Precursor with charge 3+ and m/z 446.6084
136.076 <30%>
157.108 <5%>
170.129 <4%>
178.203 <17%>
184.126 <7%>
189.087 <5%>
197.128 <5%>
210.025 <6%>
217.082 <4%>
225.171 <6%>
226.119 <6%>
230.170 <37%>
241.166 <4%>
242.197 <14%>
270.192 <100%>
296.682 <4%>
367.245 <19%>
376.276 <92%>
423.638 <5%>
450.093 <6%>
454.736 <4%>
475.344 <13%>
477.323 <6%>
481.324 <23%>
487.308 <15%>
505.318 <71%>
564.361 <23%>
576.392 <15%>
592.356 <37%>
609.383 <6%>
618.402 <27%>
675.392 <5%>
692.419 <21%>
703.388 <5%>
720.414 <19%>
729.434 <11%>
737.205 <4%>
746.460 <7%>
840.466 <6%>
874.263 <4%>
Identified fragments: y(1) +K[TMT6plex] 376.276; y(2) +E 505.318; y(3) +I 618.402; y(4) +Q 746.460; b(2) +RL 270.192; b(3) +P 367.245; b(3)²⁺ 184.126; b(5) +PQ 592.356; b(5)²⁺ 296.682; b(6) +Q 720.414; y(2)-H2O 487.308; y(4)-NH3 729.434; b(6)-NH3 703.388; a(2) 242.197; a(5) 564.361; a(6) 692.419; internal PQ 226.119; whole tag 230.170
Ranked matches:
#1 RLPPQQIEK[TMT6plex], probability 0.99
Formula: C57[13C]4H105N16[15N]O16
Monoisotopic mass: 1336.8030 Da
Precursor mass error: +0.3 ppm
Share of listed intensity explained: 74%
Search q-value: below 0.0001
Observed mass: 1336.803 Da
Stretches of unproven order: R1-L2, P4-Q5

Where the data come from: Derived from Mus musculus. Experimental condition: run type: fraction series; material: liver; genotype: Hlcs floxed; time: 24 h fasted; tmt mix: eGFP-injected control and iCre-injected Hlcs liver knockout; fraction: 21. Protein cleavage by trypsin. Setup: Orbitrap Fusion Lumos, HCD.